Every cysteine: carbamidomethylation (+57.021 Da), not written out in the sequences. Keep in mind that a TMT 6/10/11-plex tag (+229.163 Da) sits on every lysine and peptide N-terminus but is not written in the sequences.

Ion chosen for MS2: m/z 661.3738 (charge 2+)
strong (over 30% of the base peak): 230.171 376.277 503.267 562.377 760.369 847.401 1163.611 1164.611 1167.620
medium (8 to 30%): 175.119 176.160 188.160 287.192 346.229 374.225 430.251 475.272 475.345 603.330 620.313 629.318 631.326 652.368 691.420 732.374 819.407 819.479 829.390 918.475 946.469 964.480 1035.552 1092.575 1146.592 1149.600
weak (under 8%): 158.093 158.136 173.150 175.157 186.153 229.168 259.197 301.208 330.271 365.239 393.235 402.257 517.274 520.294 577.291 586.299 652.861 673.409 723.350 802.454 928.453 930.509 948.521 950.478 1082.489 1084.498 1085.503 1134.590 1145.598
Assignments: whole tag (230.17); y1+ (376.28); b5+ (760.37); b6+ (847.40); y3+ (562.38); b3+ (503.27); b4+ (631.33); b7+ (946.47); a5+ (732.37); a3+ (475.27); y4+ (691.42); b1+ (287.19); b2+ (374.23); y2+ (475.35); a7+ (918.48); a2+ (346.23); a6+ (819.41); prec-H2O++ (652.37); y5+ (819.48); b6-H2O+ (829.39); y7+ (1035.55); a4+ (603.33); b7-H2O+ (928.45); y6+ (948.52); a1+ (259.20); prec-NH3++ (652.86); y5-NH3+ (802.45); y4-H2O+ (673.41); y6-H2O+ (930.51)
Proposed peptide: GSEQESVK
Confidence in the match: 99%
Also possible: -
Molecular formula: C50[13C]8H98N12[15N]2O20
Mass error: +3.0 ppm
Intensity explained: 61%
Cleavages seen: 7 of 7
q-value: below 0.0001
Protein match: cAMP-dependent protein kinase catalytic subunit alpha (Prkaca, P05132)
Location: 10-17
Taxon: Mus musculus
Observed mass: 1320.733 Da
Order taken from the database: none

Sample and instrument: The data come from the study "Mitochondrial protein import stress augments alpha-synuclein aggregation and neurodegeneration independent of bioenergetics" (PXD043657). The biological source of the sample is Mus musculus. Conditions of this sample: material: spinal cord, Triton X-100 insoluble fraction; extract: 0.5% Triton X-100 insoluble fraction. The protein sample was treated with trypsin for digestion. The data come from Orbitrap Fusion Lumos.